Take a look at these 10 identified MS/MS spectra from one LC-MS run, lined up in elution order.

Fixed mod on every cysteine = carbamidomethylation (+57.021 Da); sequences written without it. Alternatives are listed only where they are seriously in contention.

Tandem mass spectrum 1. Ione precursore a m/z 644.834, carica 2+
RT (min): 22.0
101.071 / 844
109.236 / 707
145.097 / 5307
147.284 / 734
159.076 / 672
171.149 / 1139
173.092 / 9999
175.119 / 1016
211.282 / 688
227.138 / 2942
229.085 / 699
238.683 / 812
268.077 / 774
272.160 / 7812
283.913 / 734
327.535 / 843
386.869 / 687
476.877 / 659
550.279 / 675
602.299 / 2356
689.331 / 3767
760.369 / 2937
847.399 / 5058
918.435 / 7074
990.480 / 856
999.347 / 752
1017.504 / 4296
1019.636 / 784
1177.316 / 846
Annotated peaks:
  175.119 y(1) +R
  602.299 y(5)
  689.331 y(6) +S
  760.369 y(7) +A
  847.399 y(8) +S
  918.435 y(9) +A
  1017.504 y(10) +V
  173.092 b(2) +TA
  272.160 b(3) +V
  550.279 y(11)-NH3++
  145.097 a(2)
  159.076 AS internal
  101.071 immonium Q
Peptide call: TAVVASASGQQNR
Estimated probability: 99%
Other candidates: n/a
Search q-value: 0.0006
Precursor neutral mass: 1287.653 Da
Stretches of unproven order: T1-A2, G9-N12

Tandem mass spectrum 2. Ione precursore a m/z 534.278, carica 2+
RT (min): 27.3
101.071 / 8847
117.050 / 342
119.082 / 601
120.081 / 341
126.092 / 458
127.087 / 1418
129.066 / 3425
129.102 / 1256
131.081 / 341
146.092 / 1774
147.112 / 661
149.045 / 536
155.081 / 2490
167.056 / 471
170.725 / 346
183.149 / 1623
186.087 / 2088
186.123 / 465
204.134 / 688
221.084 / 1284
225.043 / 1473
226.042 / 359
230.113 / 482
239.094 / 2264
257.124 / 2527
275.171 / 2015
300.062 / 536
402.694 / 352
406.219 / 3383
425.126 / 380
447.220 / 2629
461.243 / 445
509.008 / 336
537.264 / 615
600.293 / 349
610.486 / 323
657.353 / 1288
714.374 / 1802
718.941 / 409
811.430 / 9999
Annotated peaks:
  147.112 y(1) +K
  204.134 y(2) +G
  275.171 y(3) +A
  447.220 y(5) +GD
  657.353 y(7) +PI
  714.374 y(8) +G
  811.430 y(9) +P
  406.219 y(9)++
  129.066 b(2) +AG
  257.124 b(3) +Q
  129.102 y(1)-H2O
  186.123 y(2)-H2O
  461.243 y(10)-H2O++
  101.071 a(2)
  127.087 PG-CO internal
  155.081 PG internal
  186.087 GQ internal
  537.264 PGPIGD internal
Peptide call: AGQPGPIGDAGK
Estimated probability: 99%
Other candidates: n/a
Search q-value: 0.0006
Precursor neutral mass: 1066.541 Da
Stretches of unproven order: A1-G2, P6-I7, G8-D9

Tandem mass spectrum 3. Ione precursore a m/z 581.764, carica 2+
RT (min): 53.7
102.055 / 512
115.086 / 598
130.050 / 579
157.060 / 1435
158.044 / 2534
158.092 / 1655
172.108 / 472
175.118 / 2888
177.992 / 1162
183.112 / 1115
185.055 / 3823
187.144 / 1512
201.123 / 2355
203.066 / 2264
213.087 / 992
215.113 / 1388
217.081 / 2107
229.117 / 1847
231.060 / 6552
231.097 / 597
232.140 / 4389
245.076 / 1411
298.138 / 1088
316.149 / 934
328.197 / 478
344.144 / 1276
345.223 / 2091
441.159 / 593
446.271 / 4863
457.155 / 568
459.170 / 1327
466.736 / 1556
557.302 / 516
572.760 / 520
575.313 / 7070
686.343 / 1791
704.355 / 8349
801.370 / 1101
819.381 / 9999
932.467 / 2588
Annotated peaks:
  175.118 y(1) +R
  232.140 y(2) +G
  345.223 y(3) +L
  446.271 y(4) +T
  575.313 y(5) +E
  704.355 y(6) +E
  819.381 y(7) +D
  932.467 y(8) +L
  466.736 y(8)++
  231.060 b(2) +N(deam)D
  344.144 b(3) +L
  459.170 b(4) +D
  158.092 y(1)-NH3
  215.113 y(2)-NH3
  328.197 y(3)-NH3
  557.302 y(5)-H2O
  686.343 y(6)-H2O
  801.370 y(7)-H2O
  441.159 b(4)-H2O
  203.066 a(2)
  316.149 a(3)
  572.760 p-H2O++
  201.123 DL-CO internal
  213.087 ET-H2O internal
  217.081 DE-CO internal
  229.117 DL internal
  231.097 ET internal
  245.076 DE internal
  102.055 immonium E
Peptide call: N(deam)DLDEETLGR
Estimated probability: 99%
Other candidates: n/a
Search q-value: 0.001
Precursor neutral mass: 1161.513 Da
Stretches of unproven order: N1-D2

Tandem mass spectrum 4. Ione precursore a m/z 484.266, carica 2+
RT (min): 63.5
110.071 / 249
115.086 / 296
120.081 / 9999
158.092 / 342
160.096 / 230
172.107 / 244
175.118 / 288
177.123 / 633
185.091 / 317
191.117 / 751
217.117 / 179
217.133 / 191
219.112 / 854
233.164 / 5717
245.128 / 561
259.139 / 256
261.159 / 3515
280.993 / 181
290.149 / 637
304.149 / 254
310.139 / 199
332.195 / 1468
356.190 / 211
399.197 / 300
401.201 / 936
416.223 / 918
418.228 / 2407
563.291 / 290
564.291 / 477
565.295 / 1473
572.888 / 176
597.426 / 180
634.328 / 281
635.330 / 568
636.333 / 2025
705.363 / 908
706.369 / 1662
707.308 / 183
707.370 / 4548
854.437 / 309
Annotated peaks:
  175.118 y(1) +R
  416.223 y(4) +PSG
  563.291 y(5) +F
  634.328 y(6) +A
  705.363 y(7) +A
  261.159 b(2) +LF
  332.195 b(3) +A
  158.092 y(1)-NH3
  399.197 y(4)-NH3
  233.164 a(2)
  185.091 PS internal
  191.117 FA-CO internal
  217.133 FP-CO internal
  219.112 FA internal
  245.128 FP internal
  290.149 FAA internal
  120.081 immonium F
  564.291 y(5) iso1
  565.295 y(5) iso2
  635.330 y(6) iso1
  636.333 y(6) iso2
  706.369 y(7) iso1
  707.370 y(7) iso2
Peptide call: LFAAFPSGR selected as M+2
Estimated probability: 98%
Other candidates: n/a
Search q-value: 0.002
Precursor neutral mass: 966.517 Da (M+2 peak)
Stretches of unproven order: L1-F2, P6-G8

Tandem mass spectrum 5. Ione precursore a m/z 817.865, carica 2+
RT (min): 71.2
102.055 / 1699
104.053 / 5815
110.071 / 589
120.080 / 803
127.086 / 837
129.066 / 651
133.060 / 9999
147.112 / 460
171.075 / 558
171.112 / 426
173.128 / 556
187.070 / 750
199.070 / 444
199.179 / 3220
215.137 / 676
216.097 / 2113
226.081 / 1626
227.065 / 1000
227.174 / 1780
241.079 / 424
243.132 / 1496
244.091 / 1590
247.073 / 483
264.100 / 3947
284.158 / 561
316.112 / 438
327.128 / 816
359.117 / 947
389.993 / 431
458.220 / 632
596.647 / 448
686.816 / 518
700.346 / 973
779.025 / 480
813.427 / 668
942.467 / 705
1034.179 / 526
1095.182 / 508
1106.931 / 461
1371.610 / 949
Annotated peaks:
  133.060 y(1) +N
  264.100 y(2) +M
  227.174 b(2) +LL
  700.346 b(6)
  813.427 b(7) +L
  942.467 b(8) +E
  1371.610 b(12)
  247.073 y(2)-NH3
  199.179 a(2)
  187.070 DA internal
  215.137 LE-CO internal
  216.097 SQ internal
  226.081 EN-H2O internal
  243.132 LE internal
  244.091 EN internal
  316.112 EDA internal
  359.117 NED internal
  458.220 ESQL internal
  102.055 immonium E
  104.053 immonium M
Peptide call: LLEESQLENEDAMN
Estimated probability: 85%
Other candidates: none of these, 15%
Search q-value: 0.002
Precursor neutral mass: 1633.715 Da
Stretches of unproven order: E3-Q6, N9-A12

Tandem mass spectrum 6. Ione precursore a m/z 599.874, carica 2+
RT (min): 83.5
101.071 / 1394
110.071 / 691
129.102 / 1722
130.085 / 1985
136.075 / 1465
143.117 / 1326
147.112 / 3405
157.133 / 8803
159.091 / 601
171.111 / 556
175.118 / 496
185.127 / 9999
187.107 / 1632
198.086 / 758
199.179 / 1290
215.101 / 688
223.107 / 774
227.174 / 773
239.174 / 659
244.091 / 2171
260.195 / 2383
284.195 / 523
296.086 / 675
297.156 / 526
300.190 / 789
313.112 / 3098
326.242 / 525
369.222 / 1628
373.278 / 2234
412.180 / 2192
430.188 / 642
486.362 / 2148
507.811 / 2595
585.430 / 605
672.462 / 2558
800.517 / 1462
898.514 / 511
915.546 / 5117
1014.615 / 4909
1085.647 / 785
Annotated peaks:
  147.112 y(1) +K
  260.195 y(2) +L
  373.278 y(3) +L
  486.362 y(4) +L
  585.430 y(5) +V
  672.462 y(6) +S
  800.517 y(7) +Q
  915.546 y(8) +D
  1014.615 y(9) +V
  507.811 y(9)++
  1085.647 y(10) +A
  185.127 b(2) +LA
  284.195 b(3) +V
  129.102 y(1)-H2O
  130.085 y(1)-NH3
  898.514 y(8)-NH3
  157.133 a(2)
  143.117 AV-CO internal
  171.111 AV internal
  187.107 SV internal
  199.179 LL-CO internal
  215.101 VD internal
  227.174 LL internal
  244.091 DQ internal
  300.190 SVL internal
  326.242 VLL internal
  430.188 VDQS internal
  101.071 immonium Q
Peptide call: LAVDQSVLLLK
Estimated probability: 99%
Other candidates: n/a
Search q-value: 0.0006
Precursor neutral mass: 1197.733 Da
Stretches of unproven order: none

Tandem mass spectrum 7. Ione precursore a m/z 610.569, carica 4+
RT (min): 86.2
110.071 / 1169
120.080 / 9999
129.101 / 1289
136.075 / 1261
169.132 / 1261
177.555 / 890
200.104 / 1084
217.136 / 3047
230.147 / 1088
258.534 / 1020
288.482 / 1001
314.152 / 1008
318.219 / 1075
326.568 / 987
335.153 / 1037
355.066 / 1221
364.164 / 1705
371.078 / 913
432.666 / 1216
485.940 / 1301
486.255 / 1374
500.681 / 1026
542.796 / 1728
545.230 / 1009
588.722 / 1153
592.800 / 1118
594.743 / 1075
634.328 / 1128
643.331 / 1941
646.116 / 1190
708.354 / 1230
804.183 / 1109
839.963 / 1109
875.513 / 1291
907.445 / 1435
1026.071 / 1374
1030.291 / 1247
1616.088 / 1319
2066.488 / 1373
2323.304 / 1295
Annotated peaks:
  708.354 y(6)
  907.445 y(8) +AQ
  634.328 y(11)++ +NFV
  486.255 b(8)++
  542.796 b(9)++ +L
  643.331 b(11)++ +SN
  129.101 y(1)-H2O
  230.147 y(2)-CH4SO
  364.164 b(6)-H2O++
  110.071 immonium H
  120.080 immonium F
Peptide call: QNLHHDILLSNFVAQTEALM(ox)K selected as M+1
Estimated probability: 90%
Other candidates: n/a
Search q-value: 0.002
Precursor neutral mass: 2438.247 Da (M+1 peak)
Stretches of unproven order: Q1-L8, F12-V13, A14-Q15, T16-K21

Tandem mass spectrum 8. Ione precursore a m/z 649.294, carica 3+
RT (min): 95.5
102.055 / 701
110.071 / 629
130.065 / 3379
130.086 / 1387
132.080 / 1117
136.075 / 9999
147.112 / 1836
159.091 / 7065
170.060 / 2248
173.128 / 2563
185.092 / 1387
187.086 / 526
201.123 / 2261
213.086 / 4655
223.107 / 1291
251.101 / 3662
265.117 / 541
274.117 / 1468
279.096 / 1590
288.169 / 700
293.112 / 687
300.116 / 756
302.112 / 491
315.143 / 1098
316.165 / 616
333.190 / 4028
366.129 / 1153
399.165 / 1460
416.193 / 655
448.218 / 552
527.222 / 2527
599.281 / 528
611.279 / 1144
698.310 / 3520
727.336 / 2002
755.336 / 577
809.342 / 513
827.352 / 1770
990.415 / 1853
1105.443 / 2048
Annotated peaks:
  147.112 y(1) +K
  333.190 y(2) +W
  448.218 y(3) +D
  611.279 y(4) +Y
  698.310 y(5) +S
  827.352 y(6) +E
  990.415 y(7) +Y
  1105.443 y(8) +D
  201.123 b(2) +LS
  599.281 b(5) +PDW
  727.336 b(6) +Q
  130.086 y(1)-NH3
  316.165 y(2)-NH3
  809.342 y(6)-H2O
  173.128 a(2)
  185.092 SP internal
  213.086 PD internal
  223.107 SY-CO internal
  251.101 SY internal
  265.117 YE-CO internal
  274.117 DW-CO internal
  279.096 DY internal
  293.112 YE internal
  300.116 SPD internal
  302.112 DW internal
  315.143 WQ internal
  366.129 SYD internal
  399.165 PDW internal
  527.222 PDWQ internal
  755.336 PDWQID internal
  102.055 immonium E
  136.075 immonium Y
  159.091 immonium W
Peptide call: LSPDWQIDYESYDWK selected as M+1
Estimated probability: 99%
Other candidates: n/a
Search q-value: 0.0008
Precursor neutral mass: 1944.860 Da (M+1 peak)
Stretches of unproven order: L1-S2, P3-W5

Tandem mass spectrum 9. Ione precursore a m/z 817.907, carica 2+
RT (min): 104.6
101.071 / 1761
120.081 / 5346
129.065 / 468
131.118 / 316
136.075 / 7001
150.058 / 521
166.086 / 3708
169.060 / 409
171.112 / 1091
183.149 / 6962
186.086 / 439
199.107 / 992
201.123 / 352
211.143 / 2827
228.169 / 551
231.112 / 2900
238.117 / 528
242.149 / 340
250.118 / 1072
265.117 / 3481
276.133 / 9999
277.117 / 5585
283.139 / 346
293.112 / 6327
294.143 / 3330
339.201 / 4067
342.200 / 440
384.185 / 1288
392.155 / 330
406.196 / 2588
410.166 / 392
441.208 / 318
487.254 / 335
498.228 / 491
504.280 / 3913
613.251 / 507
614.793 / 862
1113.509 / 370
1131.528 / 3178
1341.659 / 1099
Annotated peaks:
  166.086 y(1) +F
  294.143 y(2) +Q
  504.280 y(4) +PI
  293.112 b(2) +YE
  406.196 b(3) +I
  1131.528 b(11)
  1341.659 b(13) +PI
  276.133 y(2)-H2O
  277.117 y(2)-NH3
  487.254 y(4)-NH3
  1113.509 b(11)-H2O
  265.117 a(2)
  171.112 PT-CO internal
  183.149 PI-CO internal
  186.086 GQ internal
  199.107 PT internal
  211.143 PI internal
  242.149 IQ internal
  283.139 GQP internal
  339.201 QPI internal
  342.200 ILD internal
  384.185 PTGQ internal
  101.071 immonium Q
  120.081 immonium F
  136.075 immonium Y
Peptide call: YEILDGGPTGQPIQF
Estimated probability: 90%
Other candidates: n/a
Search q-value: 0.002
Precursor neutral mass: 1633.799 Da
Stretches of unproven order: Y1-E2, L4-Q11, P12-I13

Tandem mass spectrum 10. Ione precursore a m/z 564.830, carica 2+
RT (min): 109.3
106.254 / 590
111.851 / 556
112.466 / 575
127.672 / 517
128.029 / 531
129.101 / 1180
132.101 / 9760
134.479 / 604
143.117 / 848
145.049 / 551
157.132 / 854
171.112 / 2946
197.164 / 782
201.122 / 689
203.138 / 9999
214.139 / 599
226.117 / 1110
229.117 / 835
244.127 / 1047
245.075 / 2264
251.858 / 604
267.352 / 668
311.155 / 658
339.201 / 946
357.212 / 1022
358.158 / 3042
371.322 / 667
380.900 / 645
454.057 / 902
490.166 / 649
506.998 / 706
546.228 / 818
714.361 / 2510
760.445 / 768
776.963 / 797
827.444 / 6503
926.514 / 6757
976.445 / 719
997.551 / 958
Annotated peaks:
  132.101 y(1) +L
  203.138 y(2) +A
  244.127 b(2) +DK
  357.212 b(3) +I
  714.361 b(6) +DEL
  827.444 b(7) +L
  926.514 b(8) +V
  997.551 b(9) +A
  226.117 b(2)-H2O
  339.201 b(3)-H2O
  143.117 VA-CO internal
  171.112 VA internal
  201.122 ID-CO internal
  229.117 ID internal
  245.075 DE internal
  358.158 IDE internal
Peptide call: DKIDELLVAL
Estimated probability: 99%
Other candidates: n/a
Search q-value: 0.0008
Precursor neutral mass: 1127.645 Da
Stretches of unproven order: D1-K2, D4-L6

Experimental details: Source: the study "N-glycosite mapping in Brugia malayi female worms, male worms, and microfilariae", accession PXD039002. The sample was obtained from Brugia malayi. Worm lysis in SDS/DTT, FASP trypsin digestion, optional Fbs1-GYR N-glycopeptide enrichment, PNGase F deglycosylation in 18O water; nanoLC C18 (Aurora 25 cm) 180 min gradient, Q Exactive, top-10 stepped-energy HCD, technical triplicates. Experimental condition: material: whole worms; time: adult female; treatment: PNGase F deglycosylation in 18O water; extract: total tryptic peptides (no enrichment). Enzymatic digestion was performed using trypsin. Peptides were fragmented with HCD and the spectra were recorded on Q Exactive.